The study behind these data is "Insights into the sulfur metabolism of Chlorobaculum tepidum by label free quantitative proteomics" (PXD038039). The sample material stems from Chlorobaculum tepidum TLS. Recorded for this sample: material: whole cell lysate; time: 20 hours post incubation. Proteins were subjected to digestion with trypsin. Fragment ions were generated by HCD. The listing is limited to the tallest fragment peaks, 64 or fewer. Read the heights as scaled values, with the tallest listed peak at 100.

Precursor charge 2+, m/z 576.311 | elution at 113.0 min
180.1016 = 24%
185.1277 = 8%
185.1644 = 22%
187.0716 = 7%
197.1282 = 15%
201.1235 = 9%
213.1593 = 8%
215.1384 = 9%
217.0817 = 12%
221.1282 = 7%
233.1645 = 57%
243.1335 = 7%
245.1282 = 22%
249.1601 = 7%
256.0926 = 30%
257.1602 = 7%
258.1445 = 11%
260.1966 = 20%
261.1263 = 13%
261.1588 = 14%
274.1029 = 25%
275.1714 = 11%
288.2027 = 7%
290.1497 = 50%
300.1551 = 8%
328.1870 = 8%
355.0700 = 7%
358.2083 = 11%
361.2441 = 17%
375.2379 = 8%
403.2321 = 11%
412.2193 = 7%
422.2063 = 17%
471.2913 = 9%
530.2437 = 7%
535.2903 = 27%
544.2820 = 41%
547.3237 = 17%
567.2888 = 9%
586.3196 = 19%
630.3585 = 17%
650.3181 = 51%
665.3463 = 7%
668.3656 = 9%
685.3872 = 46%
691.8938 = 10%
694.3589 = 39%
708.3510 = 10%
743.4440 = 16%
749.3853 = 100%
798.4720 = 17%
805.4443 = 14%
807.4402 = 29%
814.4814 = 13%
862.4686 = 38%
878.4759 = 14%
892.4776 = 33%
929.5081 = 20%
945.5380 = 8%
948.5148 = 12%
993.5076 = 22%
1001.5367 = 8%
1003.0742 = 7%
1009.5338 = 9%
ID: AAFIVDLM[Oxidation]QK - 0.99
Modified residues: oxidation on M8 | Molecular formula: C52H86N12O15S | Theoretical neutral mass: 1150.6056 Da | Intensity explained: 39% | Bonds covered: 7 of 9 | Species: Chlorobaculum tepidum | Stretches of unproven order: Q9-K10
Interpreted peaks:
275.1714  y_2
422.2063  y_3
535.2903  y_4
650.3181  y_5
749.3853  y_6
862.4686  y_7
1009.5338  y_8
290.1497  b_3
403.2321  b_4
257.1602  y_2-H2O
258.1445  y_2-NH3
358.2083  y_3-CH4SO
471.2913  y_4-CH4SO
586.3196  y_5-CH4SO
685.3872  y_6-CH4SO
798.4720  y_7-CH4SO
945.5380  y_8-CH4SO
375.2379  a_4
328.1870  IVD internal
Apparently also in the isolation window: GTDAIM[Oxidation]WTIK/2 at m/z 576.29, with y_2 260.1966, b_3 274.1029, y_3 361.2441, y_4 547.3237, y_5 694.3589, y_6 807.4402, y_7 878.4759, y_8 993.5076